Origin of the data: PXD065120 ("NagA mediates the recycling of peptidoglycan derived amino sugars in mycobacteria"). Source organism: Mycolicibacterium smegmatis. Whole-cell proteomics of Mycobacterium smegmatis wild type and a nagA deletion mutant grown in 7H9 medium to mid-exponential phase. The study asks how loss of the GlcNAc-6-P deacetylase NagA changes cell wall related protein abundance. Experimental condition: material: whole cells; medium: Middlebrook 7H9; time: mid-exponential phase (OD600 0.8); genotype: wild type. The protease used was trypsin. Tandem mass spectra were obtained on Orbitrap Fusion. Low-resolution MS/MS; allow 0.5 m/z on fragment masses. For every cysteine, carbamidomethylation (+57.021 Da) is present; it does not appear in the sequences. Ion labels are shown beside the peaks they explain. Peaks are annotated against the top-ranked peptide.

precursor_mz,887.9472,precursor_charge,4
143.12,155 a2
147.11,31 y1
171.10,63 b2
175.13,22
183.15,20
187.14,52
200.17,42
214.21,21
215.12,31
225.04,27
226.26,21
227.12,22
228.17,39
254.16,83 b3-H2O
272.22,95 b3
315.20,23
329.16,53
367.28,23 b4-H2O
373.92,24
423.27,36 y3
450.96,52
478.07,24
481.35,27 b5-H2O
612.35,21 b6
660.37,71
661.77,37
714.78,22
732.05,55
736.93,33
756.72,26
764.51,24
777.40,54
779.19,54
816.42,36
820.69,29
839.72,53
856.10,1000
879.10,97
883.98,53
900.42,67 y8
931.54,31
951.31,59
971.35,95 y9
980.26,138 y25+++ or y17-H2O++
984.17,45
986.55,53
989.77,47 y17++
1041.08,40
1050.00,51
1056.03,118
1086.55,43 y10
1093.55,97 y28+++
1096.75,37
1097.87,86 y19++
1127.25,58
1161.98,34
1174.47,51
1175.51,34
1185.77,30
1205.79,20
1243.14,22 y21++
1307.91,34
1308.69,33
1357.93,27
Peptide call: GITINISHVEYQTDKRHYAHVDAPGHADYIK
P(correct): 0.99
Modified residues: none
Calculated mass: 3547.7597 Da
Precursor mass error: +0.0 ppm
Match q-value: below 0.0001
From protein: Elongation factor Tu (tuf, A0QS98)
Residues: 62-92
Observed mass: 3547.760 Da
Order not fixed by the main ion series: G1-I2, I4-I6, S7-E10, Y11-Q12, T13-D14, K15-V21, P24-D28, Y29-I30